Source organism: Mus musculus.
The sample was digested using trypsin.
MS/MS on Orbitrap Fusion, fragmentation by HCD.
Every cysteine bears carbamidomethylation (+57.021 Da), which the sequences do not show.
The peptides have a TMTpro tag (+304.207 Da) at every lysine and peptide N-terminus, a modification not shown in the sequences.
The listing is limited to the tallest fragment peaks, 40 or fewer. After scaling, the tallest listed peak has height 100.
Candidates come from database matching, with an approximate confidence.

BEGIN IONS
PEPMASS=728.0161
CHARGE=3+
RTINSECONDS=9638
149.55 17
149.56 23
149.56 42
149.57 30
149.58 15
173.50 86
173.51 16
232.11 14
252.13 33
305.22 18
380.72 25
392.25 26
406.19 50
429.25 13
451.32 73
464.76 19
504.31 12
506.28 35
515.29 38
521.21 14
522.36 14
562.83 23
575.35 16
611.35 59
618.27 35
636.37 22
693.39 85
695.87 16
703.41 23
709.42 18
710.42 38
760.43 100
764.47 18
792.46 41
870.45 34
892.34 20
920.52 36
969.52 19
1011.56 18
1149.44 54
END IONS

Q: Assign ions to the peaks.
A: 305.22 is whole tag, 392.25 is b1, 406.19 is y3, 521.21 is y4, 618.27 is y5, 636.37 is b3, 693.39 is b4, 792.46 is b5, 892.34 is y7, 920.52 is b6, 1149.44 is y10

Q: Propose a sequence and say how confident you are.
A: SPFGVQIGEACNPN[Deamidated]ACR
Estimated probability: 99%
Other possibilities: none found

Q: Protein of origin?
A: Filamin-B (Flnb, Q80X90), residues 440 to 456.

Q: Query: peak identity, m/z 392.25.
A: The ion observed at m/z 392.25 is b1. It represents the first residue (S), charge 1+.

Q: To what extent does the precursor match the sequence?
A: Computed m/z 728.0162, giving -0.1 ppm error.